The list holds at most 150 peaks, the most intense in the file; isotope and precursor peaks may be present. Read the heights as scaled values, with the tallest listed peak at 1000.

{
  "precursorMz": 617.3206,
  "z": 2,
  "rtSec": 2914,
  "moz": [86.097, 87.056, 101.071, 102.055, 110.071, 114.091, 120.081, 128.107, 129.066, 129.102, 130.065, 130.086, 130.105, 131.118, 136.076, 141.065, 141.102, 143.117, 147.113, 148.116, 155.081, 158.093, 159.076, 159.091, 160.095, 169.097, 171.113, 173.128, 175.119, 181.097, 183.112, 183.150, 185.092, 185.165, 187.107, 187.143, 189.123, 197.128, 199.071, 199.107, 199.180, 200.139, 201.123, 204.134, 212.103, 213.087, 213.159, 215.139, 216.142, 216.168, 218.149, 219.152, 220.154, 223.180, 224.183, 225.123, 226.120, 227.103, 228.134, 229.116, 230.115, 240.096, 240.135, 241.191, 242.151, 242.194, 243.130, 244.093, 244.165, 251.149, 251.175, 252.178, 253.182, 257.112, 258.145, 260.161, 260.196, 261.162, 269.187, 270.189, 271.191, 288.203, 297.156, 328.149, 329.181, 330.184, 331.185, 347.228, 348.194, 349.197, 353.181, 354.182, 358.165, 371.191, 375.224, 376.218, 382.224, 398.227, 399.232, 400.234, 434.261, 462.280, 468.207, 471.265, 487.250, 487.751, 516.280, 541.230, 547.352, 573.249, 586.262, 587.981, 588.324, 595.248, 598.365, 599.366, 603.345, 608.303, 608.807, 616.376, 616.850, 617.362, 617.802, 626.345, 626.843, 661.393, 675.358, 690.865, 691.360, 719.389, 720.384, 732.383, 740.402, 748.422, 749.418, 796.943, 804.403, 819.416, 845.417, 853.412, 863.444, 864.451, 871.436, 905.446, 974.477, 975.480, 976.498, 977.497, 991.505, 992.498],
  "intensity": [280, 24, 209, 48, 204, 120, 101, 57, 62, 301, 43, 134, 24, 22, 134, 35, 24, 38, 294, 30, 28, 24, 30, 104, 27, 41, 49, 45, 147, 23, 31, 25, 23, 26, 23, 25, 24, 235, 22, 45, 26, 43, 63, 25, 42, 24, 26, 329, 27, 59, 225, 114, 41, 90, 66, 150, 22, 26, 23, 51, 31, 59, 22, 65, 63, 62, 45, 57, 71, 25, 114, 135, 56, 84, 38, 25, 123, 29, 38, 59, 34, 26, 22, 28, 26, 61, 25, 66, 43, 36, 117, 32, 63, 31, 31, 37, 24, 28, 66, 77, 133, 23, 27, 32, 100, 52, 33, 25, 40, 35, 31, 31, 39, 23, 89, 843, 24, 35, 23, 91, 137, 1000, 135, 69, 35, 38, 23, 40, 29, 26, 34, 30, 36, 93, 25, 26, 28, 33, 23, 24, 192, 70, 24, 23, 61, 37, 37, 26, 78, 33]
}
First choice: ELQDSNLSSLK, 0.99
Molecular formula: C51H88N14O21
Calculated monoisotopic mass: 1232.6248 Da
Species: Mus musculus
Neutral mass: 1232.627 Da
Order not fixed by the main ion series: E1-L2
Peak annotations: 147.113: y1; 260.196: y2; 347.228: y3; 434.261: y4; 547.352: y5; 661.393: y6; 748.422: y7; 863.444: y8; 991.505: y9; 243.130: b2; 371.191: b3; 573.249: b5; 129.102: y1-H2O; 130.086: y1-NH3; 974.477: y9-NH3; 487.250: y9-H2O²⁺; 225.123: b2-H2O; 353.181: b3-H2O; 468.207: b4-H2O; 102.055: a1; 215.139: a2; 86.097: imm(L/I); 87.056: imm(N); 101.071: imm(Q); 130.105: y1-H2O isotope; 148.116: y1 isotope; 216.142: a2 isotope; 354.182: b3-H2O isotope; 487.751: y9-H2O²⁺ isotope; 864.451: y8 isotope; 975.480: y9-NH3 isotope

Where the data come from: Taxon: Mus musculus. Conditions of this sample: strain: C57BL/6; material: jejunum enterocytes. The digestion used trypsin. Fragmentation: HCD.